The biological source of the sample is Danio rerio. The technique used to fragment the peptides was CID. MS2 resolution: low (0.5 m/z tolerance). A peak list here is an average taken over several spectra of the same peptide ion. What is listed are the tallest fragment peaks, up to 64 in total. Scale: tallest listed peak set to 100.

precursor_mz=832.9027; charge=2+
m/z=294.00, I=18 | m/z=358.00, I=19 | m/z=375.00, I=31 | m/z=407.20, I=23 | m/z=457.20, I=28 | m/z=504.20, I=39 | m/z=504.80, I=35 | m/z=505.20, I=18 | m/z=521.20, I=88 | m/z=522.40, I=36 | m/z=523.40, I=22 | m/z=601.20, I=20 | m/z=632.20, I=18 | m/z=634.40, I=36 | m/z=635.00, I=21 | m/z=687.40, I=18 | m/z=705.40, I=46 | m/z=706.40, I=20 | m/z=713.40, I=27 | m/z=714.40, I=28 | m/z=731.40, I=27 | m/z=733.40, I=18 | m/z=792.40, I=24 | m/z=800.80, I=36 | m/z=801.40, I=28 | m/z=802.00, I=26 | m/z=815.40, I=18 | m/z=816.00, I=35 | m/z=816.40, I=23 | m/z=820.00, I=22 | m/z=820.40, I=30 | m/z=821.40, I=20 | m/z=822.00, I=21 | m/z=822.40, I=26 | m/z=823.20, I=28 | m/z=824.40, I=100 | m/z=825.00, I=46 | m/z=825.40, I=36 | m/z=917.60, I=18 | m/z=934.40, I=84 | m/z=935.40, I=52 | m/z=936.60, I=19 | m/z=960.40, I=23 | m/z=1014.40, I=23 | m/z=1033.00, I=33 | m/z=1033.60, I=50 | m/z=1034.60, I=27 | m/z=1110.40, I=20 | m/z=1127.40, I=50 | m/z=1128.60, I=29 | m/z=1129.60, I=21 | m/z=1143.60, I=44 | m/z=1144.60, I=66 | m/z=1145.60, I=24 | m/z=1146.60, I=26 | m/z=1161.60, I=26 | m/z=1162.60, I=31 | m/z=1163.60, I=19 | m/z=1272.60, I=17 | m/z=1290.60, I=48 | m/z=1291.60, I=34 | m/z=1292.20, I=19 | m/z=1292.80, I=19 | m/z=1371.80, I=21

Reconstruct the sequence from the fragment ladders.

Precursor m/z 832.9027 at 2+ works out to 1663.791 Da neutral mass.

y series, read from the C-terminus, starting from water plus a proton (19.018):
y2 294.00: +274.98 = a gap, perhaps F + K/Q, or K/Q + M(+15.99)
y3 407.20: +113.20 = L/I
y4 521.20: +114.00 = N
y5 634.40: +113.20 = L/I
y6 705.40: +71.00 = A
y7 820.40: +115.00 = D
y8 934.40: +114.00 = N
y9 1033.60: +99.20 = V
y10 1161.60: +128.00 = K/Q
y11 1290.60: +129.00 = E
Taking the last y ion from MH+ leaves 374.20 = a gap (residues unknown)

b series (read from the N-terminus; start 1.007, a proton):
b? 375.00: +373.99 = a gap (residues unknown)
b? 504.20: +129.20 = E
b? 632.20: +128.00 = K/Q
b? 731.40: +99.20 = V
b? 960.40: +229.00 = a gap, perhaps D + N, or K/Q + T
b? 1144.60: +184.20 = a gap, perhaps A + L/I, or P + S
b? 1371.80: +227.20 = a gap, perhaps A + R, or K/Q + V, or L/I + N
MH+ minus water minus the last b ion: 274.99 = a gap, perhaps F + K/Q, or K/Q + M(+15.99)

Reading, N- to C-terminus: [373.99]E(K/Q)VNDALNL[274.98] (unresolved stretches are given as masses). Mass does not tell L from I, so L stands for either.

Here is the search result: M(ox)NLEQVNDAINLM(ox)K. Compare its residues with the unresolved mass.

M(ox)NL weighs 374.162, for the gap of 373.99.
M(ox)K weighs 275.130, for the gap of 274.98.
Calculated mass 1663.791 Da; observed 1663.791 Da.

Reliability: secure
Peak assignments: 294.00 [y2] | 358.00 [b3-NH3] | 375.00 [b3] | 407.20 [y3] | 504.20 [b4] | 521.20 [y4] | 632.20 [b5] | 634.40 [y5] | 687.40 [y6-H2O] | 705.40 [y6] | 706.40 [y6 iso1] | 713.40 [b6-H2O] | 714.40 [b6-NH3] | 731.40 [b6] | 820.40 [y7] | 821.40 [y7 iso1] | 934.40 [y8] | 935.40 [y8 iso1] | 960.40 [b8] | 1014.40 [b9-NH3] | 1033.60 [y9] | 1034.60 [y9 iso1] | 1144.60 [b10] | 1145.60 [b10 iso1] | 1161.60 [y10] | 1272.60 [y11-H2O] | 1290.60 [y11] | 1291.60 [y11 iso1] | 1371.80 [b12]